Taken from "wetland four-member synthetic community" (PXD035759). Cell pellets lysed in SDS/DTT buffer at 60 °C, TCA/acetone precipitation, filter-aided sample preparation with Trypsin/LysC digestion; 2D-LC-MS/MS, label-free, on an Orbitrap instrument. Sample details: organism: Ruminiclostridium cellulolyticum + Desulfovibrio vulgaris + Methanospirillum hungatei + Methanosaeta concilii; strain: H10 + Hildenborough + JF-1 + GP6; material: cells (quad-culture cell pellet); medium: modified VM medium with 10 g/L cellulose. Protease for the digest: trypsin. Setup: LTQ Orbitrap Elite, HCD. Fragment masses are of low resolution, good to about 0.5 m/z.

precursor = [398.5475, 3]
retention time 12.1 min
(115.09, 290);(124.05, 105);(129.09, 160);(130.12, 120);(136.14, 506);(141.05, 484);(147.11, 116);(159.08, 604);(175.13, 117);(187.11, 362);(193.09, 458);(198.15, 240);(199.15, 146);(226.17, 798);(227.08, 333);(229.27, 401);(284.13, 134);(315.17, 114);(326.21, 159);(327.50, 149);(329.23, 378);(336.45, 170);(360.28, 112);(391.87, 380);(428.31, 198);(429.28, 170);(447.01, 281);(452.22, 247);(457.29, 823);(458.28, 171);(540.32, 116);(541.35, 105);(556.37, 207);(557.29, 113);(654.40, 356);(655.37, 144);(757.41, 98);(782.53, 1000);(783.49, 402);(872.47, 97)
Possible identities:
1. GEPQPEVPGRK [secure]
Modifications: none | Precursor error: +0.5 ppm | Explained intensity: 43% | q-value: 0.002 | Source protein: DUF2089 domain-containing protein (Ccel_0253, B8I560) | Neutral mass: 1192.621 Da | Order taken from the database: G1-E2, P5-E6, G9-R10
Peak identities: 782.53 (y7), 457.29 (y4), 159.08 (a2), 783.49 (y7 isotope), 229.27 (y6^3+ or y4^2+), 391.87 (y7^2+), 187.11 (b2), 556.37 (y5), 458.28 (y4 isotope), 129.09 (y1-H2O), 284.13 (b3), 147.11 (y1), 360.28 (y3)